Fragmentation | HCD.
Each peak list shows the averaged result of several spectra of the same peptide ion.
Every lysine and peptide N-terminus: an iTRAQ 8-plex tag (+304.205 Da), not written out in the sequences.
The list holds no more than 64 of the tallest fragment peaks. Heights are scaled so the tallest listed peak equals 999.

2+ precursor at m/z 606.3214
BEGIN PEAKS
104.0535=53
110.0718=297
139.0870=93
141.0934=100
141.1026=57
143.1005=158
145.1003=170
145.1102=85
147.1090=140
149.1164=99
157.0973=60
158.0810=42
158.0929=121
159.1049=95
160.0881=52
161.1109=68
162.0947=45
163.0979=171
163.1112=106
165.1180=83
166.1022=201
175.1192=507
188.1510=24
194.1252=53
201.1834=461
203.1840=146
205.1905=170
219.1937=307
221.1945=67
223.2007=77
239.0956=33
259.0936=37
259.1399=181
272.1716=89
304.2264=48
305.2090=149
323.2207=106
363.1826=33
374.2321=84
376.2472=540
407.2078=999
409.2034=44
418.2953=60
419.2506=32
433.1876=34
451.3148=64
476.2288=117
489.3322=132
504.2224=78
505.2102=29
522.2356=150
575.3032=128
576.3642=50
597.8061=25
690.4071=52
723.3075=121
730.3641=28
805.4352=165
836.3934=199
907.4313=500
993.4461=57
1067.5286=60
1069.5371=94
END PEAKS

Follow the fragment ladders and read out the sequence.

Precursor m/z 606.3214, charge 2+, neutral mass 1210.628 Da.

Start at 19.018 (water plus a proton) and follow the y series from the C-terminus:
y1 175.1192: +156.1014 = R
y3 407.2078: +232.0886 = a gap consistent with M + T
y4 522.2356: +115.0278 = a mass that would fit D
y6 723.3075: +201.0719 = a gap consistent with N + S
y7 836.3934: +113.0859 = L/I
From the end of the y ladder to the whole peptide (MH+): 375.24 = A with the terminal +304.21

Start at 1.007 (a proton) and follow the b series from the N-terminus:
b1 376.2472: +375.2399 = A with the terminal +304.21
b2 489.3322: +113.0850 = L/I
b3 576.3642: +87.0320 = S
b4 690.4071: +114.0429 = N
b5 805.4352: +115.0281 = a mass that would fit D
Whole peptide (MH+, less water) minus the last b ion: 388.19 = a gap of unknown composition

These steps get as far as ALSN[115.0281 Da][232.0886 Da]R, leaving the gaps open. L stands for leucine or isoleucine, which have the same mass.

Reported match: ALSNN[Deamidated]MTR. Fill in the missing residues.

115.0281: N[Deamidated], 115.027 by calculation
232.0886: MT, 232.088 by calculation
Calculated mass 1210.628 Da; observed 1210.628 Da.

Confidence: 99%
Interpreted peaks:
104.0535  immonium M
158.0929  y1-NH3
175.1192  y1
259.1399  y2-NH3
305.2090  cleaved tag
376.2472  b1
407.2078  y3
489.3322  b2
504.2224  y4-H2O
505.2102  y4-NH3
522.2356  y4
576.3642  b3
597.8061  precursor-NH3 2+
690.4071  b4
723.3075  y6
805.4352  b5
836.3934  y7